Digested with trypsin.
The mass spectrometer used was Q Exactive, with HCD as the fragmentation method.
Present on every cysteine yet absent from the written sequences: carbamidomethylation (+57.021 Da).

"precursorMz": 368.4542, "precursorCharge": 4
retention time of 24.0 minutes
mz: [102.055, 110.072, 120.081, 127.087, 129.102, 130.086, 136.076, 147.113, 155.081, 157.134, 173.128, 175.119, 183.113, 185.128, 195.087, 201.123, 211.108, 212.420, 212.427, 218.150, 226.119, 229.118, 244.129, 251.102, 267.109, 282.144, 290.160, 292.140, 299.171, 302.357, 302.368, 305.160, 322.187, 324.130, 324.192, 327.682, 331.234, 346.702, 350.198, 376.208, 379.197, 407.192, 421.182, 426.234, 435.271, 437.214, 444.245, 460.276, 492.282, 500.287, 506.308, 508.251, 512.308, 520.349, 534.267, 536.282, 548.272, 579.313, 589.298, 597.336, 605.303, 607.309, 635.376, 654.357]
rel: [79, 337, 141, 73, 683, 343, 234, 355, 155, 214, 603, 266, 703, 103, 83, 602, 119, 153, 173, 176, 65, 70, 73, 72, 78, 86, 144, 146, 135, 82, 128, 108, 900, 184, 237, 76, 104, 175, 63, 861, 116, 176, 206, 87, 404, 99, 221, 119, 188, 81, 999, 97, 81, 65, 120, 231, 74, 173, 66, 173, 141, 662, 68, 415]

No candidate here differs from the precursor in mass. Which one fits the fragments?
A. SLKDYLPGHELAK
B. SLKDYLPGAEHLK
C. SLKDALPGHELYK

SLKDYLPGHELAK, option A. Looking at matched b and y ions, we get 12 for A, 9 for B and 3 for C.

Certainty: firm, 99%
Peak annotations: 147.113 y1; 218.150 y2; 331.234 y3; 460.276 y4; 597.336 y5; 299.171 y5++; 654.357 y6; 327.682 y6++; 376.208 y7++; 201.123 b2; 444.245 b4; 607.309 b5; 129.102 y1-H2O; 130.086 y1-NH3; 183.113 b2-H2O; 426.234 b4-H2O; 589.298 b5-H2O; 173.128 a2; 579.313 a5; 127.087 int. PG-CO; 155.081 int. PG; 157.134 int. LA-CO; 185.128 int. LA; 195.087 int. GH; 244.129 int. KD; 267.109 int. HE; 292.140 int. PGH; 324.130 int. GHE; 407.192 int. KDY; 421.182 int. PGHE; 437.214 int. GHEL; 534.267 int. PGHEL; 605.303 int. PGHELA; 102.055 imm. E; 110.072 imm. H; 136.076 imm. Y